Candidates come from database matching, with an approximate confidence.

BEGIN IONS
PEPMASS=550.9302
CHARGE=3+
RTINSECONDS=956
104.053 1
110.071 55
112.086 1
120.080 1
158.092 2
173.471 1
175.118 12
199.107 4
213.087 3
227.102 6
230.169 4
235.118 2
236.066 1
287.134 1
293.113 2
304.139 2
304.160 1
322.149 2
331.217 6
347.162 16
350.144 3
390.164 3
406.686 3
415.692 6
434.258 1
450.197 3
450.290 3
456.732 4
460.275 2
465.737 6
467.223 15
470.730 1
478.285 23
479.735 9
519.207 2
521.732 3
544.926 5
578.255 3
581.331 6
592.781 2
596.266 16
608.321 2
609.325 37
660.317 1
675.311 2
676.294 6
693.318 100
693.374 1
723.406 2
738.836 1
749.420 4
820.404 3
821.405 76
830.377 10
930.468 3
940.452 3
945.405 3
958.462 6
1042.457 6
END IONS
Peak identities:
y5: 693.318
b5: 821.405
imm. H: 110.071
b3: 609.325
b2: 478.285
y5++: 347.162
y4: 596.266
y3: 467.223
y1: 175.118
y6: 830.377
b6++: 479.735
b1: 331.217
y8: 1042.457
a3: 581.331
internal PE: 227.102
y6++: 415.692
y5-NH3: 676.294
b6: 958.462
precursor-H2O+++: 544.926
whole tag: 230.169
internal PE-CO: 199.107
internal PD: 213.087
a6: 930.468
a2: 450.290
y6-H2O++: 406.686
y4-H2O: 578.255
y8++: 521.732
y7: 945.405
internal PDH: 350.144
y3-NH3: 450.197
internal PEY: 390.164
b6-H2O: 940.452
b8++: 592.781
internal PEYE: 519.207
y5-H2O: 675.311
internal HP: 235.118
internal EY: 293.113
b2-H2O: 460.275
y1-NH3: 158.092
imm. M: 104.053
y2: 304.160
imm. F: 120.080
y2-NH3: 287.134
imm. R-NH3: 112.086
b6-H2O++: 470.730
b10++: 738.836
First choice: (+229.16)-TFMPDHPEYER (0.99)
Elemental formula: C71[13C]4H108N17[15N]O22S
Calculated monoisotopic mass: 1649.7711 Da
Backbone bonds with an ion: 10 of 10
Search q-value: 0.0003
Source protein: 60S acidic ribosomal protein P0 (CTHT_0067070, G0SGP3)
Protein positions: 65-75
Organism: Chaetomium thermophilum

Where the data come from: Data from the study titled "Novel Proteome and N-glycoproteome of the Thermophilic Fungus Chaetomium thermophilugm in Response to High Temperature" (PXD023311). The biological material was derived from Thermochaetoides thermophila. Experimental condition: strain: CGMCC 3.17990; material: mycelium; medium: CCM medium; time: 3 days growth; temperature: 30, 50 and 55 °C mixed in one TMT set; fraction: 6. Digestion protease: trypsin. The spectra come from Q Exactive Plus, and fragmentation was by HCD.